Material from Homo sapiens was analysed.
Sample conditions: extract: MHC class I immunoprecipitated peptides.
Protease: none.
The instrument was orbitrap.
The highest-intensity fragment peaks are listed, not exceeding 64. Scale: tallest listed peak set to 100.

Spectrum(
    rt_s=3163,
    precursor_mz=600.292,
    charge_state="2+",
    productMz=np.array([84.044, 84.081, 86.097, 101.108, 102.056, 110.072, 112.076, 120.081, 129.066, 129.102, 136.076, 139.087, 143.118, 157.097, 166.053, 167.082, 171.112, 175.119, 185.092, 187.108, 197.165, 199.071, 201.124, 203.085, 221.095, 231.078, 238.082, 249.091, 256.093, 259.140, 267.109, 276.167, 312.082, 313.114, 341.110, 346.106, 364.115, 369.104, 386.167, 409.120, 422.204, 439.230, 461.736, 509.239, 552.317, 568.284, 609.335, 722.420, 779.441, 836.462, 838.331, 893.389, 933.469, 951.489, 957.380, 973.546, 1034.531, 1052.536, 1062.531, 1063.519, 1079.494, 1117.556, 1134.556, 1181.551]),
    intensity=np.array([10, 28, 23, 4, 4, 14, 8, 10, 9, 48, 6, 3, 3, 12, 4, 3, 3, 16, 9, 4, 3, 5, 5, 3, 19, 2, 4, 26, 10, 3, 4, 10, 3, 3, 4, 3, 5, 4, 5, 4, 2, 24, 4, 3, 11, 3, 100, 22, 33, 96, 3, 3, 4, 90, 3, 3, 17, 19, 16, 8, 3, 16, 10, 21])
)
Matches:
1. M(+15.99)TDGGLGLYTR (99%)
Molecular formula: C50H82N14O18S
Calculated mass: 1198.5652 Da
Share of listed intensity explained: 63%
Bond coverage: 10 of 10
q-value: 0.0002
Protein match: Neuron navigator 2 (NAV2, Q8IVL1)
Organism: Homo sapiens
Neutral mass: 1198.569 Da
Peaks accounted for: 86.097 -> L/I immonium, 136.076 -> Y immonium, 143.118 -> GL-CO internal, 171.112 -> GL internal, 175.119 -> y1, 185.092 -> b2-CH4SO, 221.095 -> a2, 231.078 -> b2-H2O, 249.091 -> b2, 259.140 -> y2-NH3, 276.167 -> y2, 346.106 -> b3-H2O, 364.115 -> b3, 422.204 -> y3-NH3, 439.230 -> y3, 552.317 -> y4, 609.335 -> y5, 722.420 -> y6, 779.441 -> y7, 836.462 -> y8, 951.489 -> y9, 1034.531 -> y10-H2O, 1052.536 -> y10